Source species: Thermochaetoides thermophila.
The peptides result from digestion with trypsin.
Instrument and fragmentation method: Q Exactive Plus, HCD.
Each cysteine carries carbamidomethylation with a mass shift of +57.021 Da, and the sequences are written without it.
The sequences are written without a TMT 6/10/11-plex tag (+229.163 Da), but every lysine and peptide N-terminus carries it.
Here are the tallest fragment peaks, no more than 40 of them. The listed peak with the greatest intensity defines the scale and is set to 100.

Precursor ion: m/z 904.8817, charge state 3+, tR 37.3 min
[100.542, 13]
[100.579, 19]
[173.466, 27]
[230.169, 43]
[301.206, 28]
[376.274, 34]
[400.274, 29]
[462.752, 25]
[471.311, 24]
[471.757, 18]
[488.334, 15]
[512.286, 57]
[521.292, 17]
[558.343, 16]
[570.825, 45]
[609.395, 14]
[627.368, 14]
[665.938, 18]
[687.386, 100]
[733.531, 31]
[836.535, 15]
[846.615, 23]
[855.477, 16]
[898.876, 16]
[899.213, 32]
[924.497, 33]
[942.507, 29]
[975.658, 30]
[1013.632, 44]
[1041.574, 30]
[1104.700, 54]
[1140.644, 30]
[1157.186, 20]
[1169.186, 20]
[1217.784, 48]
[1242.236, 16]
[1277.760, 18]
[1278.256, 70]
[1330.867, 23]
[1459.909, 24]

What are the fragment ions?
  376.274 y1 +K
  733.531 y2 +K
  846.615 y3 +L
  975.658 y4 +E
  488.334 y4(2+)
  1104.700 y5 +E
  1217.784 y6 +L
  609.395 y6(2+)
  1330.867 y7 +I
  665.938 y7(2+)
  1459.909 y8 +E
  836.535 y10(2+) +VI
  1013.632 y14(2+)
  1157.186 y17(2+) +ASE
  301.206 b1 +A
  400.274 b2 +V
  471.311 b3 +A
  558.343 b4 +S
  687.386 b5 +E
  855.477 b7 +PA
  942.507 b8 +S
  1041.574 b9 +V
  1140.644 b10 +V
  1169.186 b18(2+)
  924.497 b8-H2O
  898.876 p-H2O(3+)
  899.213 p-NH3(3+)
  230.169 intact tag

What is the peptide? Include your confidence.
AVASEPASVVIEILEELKK - 0.99

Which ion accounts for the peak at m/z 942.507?
The peak at m/z 942.507 comes from b8, that is, the first 8 residues (AVASEPAS), charge 1+.

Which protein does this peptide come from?
Putative transcription elongation factor (CTHT_0060860, G0SF55, Chaetomium thermophilum), residues 16 to 34.